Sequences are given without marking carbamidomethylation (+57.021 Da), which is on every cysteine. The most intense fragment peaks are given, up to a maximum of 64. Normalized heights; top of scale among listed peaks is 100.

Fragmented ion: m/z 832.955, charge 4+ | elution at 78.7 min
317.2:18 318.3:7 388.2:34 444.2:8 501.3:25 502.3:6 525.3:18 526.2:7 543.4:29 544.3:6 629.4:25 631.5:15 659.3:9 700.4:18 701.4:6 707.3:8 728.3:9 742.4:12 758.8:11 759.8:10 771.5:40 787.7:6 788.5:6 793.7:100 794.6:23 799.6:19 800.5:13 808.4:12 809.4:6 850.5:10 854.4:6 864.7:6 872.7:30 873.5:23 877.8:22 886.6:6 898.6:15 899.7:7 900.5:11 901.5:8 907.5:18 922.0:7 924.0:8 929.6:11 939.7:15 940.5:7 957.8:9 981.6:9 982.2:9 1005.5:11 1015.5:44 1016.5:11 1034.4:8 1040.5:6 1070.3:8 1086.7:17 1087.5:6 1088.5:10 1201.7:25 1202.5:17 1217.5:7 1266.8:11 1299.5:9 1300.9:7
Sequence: AGSVDLPGEIFDVDTNIPLIHQVVVAQLAAAR (prob. 99%)
PTMs: none; Molecular formula: C149H242N40O46; Theoretical neutral mass: 3327.7827 Da; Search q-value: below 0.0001; Protein: Large ribosomal subunit protein uL4 (rplD, U1F7X2); Protein positions: 17-48; Order taken from the database: A1-L6, P7-D12, P18-I20, H21-V23, A30-R32
Labelled peaks:
317.2 18 y3
318.3 7 unknown
388.2 34 y4
444.2 8 unknown
501.3 25 y5
502.3 6 y5 isotope
525.3 18 b6-H2O
526.2 7 b6-H2O isotope
543.4 29 b6
544.3 6 b6 isotope
629.4 25 y6
631.5 15 unknown
659.3 9 unknown
700.4 18 y7
701.4 6 y7 isotope
707.3 8 unknown
728.3 9 unknown
742.4 12 unknown
758.8 11 unknown
759.8 10 unknown
771.5 40 unknown
787.7 6 unknown
788.5 6 unknown
793.7 100 y15++
794.6 23 unknown
799.6 19 y8
800.5 13 y8 isotope
808.4 12 b9-H2O
809.4 6 b9-H2O isotope
850.5 10 y16++
854.4 6 unknown
864.7 6 unknown
872.7 30 b17++
873.5 23 unknown
877.8 22 unknown
886.6 6 unknown
898.6 15 y9
899.7 7 y9 isotope
900.5 11 unknown
901.5 8 unknown
907.5 18 y17++
922.0 7 unknown
924.0 8 unknown
929.6 11 y26+++
939.7 15 unknown
940.5 7 unknown
957.8 9 y18++
981.6 9 unknown
982.2 9 unknown
1005.5 11 unknown
1015.5 44 y19++
1016.5 11 unknown
1034.4 8 b20++
1040.5 6 unknown
1070.3 8 unknown
1086.7 17 b11 or y31+++
1087.5 6 unknown
1088.5 10 unknown
1201.7 25 b12
1202.5 17 b12 isotope
1217.5 7 unknown
1266.8 11 unknown
1299.5 9 unknown
1300.9 7 unknown

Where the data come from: The sample is from Cutibacterium granulosum DSM 20700. The proteins underwent trypsin digestion. Spectra from Orbitrap Fusion Lumos, fragmentation method CID. Fragment m/z values are accurate only to about 0.5.